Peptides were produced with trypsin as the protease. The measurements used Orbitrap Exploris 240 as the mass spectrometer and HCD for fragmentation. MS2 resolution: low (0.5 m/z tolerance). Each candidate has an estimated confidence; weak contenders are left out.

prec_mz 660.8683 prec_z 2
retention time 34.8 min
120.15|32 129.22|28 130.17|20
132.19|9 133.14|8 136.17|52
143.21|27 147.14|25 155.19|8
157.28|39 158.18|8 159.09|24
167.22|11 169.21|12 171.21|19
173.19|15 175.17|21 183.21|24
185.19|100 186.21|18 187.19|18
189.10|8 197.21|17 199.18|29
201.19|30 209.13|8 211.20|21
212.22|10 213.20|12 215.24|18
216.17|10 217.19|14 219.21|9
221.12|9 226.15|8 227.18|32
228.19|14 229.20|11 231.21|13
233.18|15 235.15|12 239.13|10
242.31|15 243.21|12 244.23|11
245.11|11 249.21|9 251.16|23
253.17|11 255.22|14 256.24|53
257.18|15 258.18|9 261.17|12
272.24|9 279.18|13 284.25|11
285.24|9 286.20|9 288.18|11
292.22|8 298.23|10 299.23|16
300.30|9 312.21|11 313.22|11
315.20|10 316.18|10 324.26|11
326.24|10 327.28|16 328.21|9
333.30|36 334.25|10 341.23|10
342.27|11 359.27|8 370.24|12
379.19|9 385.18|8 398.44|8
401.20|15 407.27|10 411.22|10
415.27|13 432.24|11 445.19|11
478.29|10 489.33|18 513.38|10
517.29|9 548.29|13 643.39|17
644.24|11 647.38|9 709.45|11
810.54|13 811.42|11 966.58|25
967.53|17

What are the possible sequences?
LAAVGVTGYGVWK
Est. probability: 0.99

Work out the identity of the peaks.
* 185.19 = b2
* 256.24 = b3
* 136.17 = Y immonium
* 157.28 = a2
* 333.30 = y2
* 147.14 = y1
* 966.58 = y9
* 159.09 = W immonium
* 489.33 = y4
* 967.53 = y9 13C
* 327.28 = a4
* 810.54 = y7
* 415.27 = y3-NH3
* 432.24 = y3
* 709.45 = y6
* 167.22 = b2-H2O
* 316.18 = y2-NH3
* 315.20 = y2-H2O

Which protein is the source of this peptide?
Prohibitin-2 (551944, A0A7M7RB08), residues 20 to 32.

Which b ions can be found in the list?
b2 and b3.

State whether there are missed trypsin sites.
No missed sites.